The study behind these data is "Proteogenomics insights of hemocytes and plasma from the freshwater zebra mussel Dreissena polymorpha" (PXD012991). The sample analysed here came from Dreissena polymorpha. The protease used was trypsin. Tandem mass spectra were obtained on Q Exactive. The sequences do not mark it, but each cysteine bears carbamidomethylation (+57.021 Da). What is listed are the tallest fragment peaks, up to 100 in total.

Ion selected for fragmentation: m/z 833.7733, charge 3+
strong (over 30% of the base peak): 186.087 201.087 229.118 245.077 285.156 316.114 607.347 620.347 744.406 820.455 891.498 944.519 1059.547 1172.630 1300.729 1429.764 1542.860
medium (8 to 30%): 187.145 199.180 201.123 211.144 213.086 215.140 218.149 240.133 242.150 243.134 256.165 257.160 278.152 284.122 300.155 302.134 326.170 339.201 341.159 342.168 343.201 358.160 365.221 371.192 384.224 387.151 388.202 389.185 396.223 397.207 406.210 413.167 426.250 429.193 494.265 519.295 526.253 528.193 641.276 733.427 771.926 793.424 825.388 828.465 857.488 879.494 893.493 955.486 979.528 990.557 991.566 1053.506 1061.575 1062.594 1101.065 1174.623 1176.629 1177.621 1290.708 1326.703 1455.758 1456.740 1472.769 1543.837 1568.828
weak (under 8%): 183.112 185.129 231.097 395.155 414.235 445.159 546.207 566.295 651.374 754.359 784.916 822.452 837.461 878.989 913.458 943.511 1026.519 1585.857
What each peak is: nothing assigned
Suggested sequence: no confident match
Observed mass: 2498.298 Da